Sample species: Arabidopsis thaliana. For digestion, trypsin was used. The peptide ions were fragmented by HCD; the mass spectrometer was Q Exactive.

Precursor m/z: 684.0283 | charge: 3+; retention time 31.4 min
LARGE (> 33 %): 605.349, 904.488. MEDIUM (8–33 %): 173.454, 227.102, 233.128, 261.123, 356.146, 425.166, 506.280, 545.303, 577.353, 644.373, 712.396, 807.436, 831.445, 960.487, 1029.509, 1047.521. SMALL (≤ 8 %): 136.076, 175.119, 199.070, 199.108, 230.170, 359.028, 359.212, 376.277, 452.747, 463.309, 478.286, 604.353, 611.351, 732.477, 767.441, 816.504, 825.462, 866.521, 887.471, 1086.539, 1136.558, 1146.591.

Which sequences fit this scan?
* [+229.1629]-EFVPEESVPYVGEALR (high)

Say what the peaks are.
136.08 is imm Y | 175.12 is y(1) | 199.11 is internal PE-CO | 227.10 is internal PE | 230.17 is intact tag | 233.13 is internal PY-CO | 261.12 is internal PY | 356.15 is internal PEE | 359.21 is b(1) | 452.75 is y(8)^2+ | 478.29 is a(2) | 506.28 is b(2) | 545.30 is y(5) | 577.35 is a(3) | 605.35 is b(3) | 644.37 is y(6) | 807.44 is y(7) | 831.45 is b(5) | 904.49 is y(8) | 960.49 is b(6) | 1029.51 is b(7)-H2O | 1047.52 is b(7) | 1146.59 is b(8)

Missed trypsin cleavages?
No, none.

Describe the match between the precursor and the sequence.
Calculated m/z: 684.0280; error: +0.4 ppm.

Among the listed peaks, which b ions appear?
b1, b2, b3, b5, b6, b7 and b8.